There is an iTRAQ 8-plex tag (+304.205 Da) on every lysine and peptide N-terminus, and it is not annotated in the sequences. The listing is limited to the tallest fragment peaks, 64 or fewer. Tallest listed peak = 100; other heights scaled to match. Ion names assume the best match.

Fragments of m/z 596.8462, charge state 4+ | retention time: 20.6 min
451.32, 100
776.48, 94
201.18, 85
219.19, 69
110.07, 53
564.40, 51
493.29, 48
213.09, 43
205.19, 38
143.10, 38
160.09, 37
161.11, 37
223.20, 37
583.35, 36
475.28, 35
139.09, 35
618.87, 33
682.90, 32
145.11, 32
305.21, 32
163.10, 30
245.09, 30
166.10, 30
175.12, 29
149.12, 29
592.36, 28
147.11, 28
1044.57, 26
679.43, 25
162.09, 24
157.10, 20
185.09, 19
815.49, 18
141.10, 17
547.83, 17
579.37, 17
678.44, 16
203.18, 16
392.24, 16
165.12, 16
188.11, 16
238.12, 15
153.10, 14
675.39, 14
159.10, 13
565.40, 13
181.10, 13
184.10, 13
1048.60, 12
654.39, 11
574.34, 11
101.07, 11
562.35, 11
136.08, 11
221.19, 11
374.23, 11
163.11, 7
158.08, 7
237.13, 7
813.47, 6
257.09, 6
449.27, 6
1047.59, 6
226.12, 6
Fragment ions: 226.12 = internal-AGP; 305.21 = intact tag; 392.24 = b1; 451.32 = y1; 547.83 = b8(2+); 564.40 = y2; 574.34 = b9-H2O(2+); 583.35 = b9(2+); 618.87 = b10(2+); 654.39 = b11(2+); 679.43 = y3; 682.90 = b12(2+); 776.48 = y4; 813.47 = b5
Sequence: SRPPAPLAAAAGPM[Oxidation]PDLK, 99%
Calculated mass: 2383.3507 Da; Bonds covered: 11 of 17; Neutral mass: 2383.356 Da; Order not fixed by the main ion series: R2-A5, P6-A8, P13-M14

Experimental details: The material is from Acanthochromis polyacanthus. Sample details: material: whole brain; time: juvenile, 5 weeks old; extract: protein, tryptic peptides, SCX fractionated; mixed channels: control and elevated CO2 (short-term, long-term, inter-generational) for sensitive and tolerant parental phenotypes. Peptides were produced with trypsin as the protease. MS instrument: Q Exactive HF.